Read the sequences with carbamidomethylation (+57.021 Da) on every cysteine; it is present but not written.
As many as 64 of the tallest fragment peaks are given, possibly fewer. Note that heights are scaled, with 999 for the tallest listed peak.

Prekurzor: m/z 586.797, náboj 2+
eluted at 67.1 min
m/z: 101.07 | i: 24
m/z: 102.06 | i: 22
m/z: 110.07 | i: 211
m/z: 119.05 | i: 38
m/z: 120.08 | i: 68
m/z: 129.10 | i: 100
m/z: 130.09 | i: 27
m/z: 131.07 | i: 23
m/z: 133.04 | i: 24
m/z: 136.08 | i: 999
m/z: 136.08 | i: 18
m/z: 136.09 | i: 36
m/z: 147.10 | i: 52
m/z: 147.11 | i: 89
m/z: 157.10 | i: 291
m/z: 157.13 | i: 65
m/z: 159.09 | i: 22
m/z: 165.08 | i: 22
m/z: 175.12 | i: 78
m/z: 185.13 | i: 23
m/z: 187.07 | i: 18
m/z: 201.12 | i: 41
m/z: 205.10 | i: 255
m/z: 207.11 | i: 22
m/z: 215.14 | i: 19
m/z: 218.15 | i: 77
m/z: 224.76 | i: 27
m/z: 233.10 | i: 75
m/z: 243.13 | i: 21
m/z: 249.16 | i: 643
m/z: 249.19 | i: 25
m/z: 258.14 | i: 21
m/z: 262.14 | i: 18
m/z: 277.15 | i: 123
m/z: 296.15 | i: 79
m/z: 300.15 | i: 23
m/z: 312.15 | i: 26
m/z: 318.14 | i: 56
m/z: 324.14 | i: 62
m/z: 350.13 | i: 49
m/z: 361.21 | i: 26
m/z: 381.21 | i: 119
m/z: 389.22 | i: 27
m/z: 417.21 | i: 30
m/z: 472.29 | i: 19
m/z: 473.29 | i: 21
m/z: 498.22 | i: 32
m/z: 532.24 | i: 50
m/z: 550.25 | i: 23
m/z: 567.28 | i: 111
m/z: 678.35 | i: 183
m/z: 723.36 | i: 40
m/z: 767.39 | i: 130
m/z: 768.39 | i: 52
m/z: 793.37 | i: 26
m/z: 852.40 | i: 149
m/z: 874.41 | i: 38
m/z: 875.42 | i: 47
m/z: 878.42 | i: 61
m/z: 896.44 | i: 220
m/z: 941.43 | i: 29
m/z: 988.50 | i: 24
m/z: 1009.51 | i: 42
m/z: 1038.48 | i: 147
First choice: YLESLGEYAK
Match probability: 99%
Mods: none; Calculated monoisotopic mass: 1171.5761 Da; Share of listed intensity explained: 54%; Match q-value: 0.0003; Measured neutral mass: 1171.579 Da; Order taken from the database: S4-L5, G6-E7
Interpreted peaks:
m/z 102.06: imm. E
m/z 129.10: y1-H2O
m/z 130.09: y1-NH3
m/z 136.08: imm. Y
m/z 147.11: y1
m/z 187.07: int GE
m/z 201.12: y2-NH3
m/z 215.14: int LE-CO
m/z 218.15: y2
m/z 243.13: int LE
m/z 249.16: a2
m/z 258.14: int SLG
m/z 277.15: b2
m/z 300.15: int LGE
m/z 350.13: int GEY
m/z 381.21: y3
m/z 550.25: y5-NH3
m/z 567.28: y5
m/z 767.39: y7
m/z 878.42: y8-H2O
m/z 896.44: y8
m/z 1009.51: y9

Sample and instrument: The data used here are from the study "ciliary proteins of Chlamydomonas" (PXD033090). Biological source: Chlamydomonas reinhardtii. Sample details: strain: 21gr (CC-1690, mt+); genotype: wild type; material: cilia. Protein cleavage by trypsin. Measured on Q Exactive HF (HCD).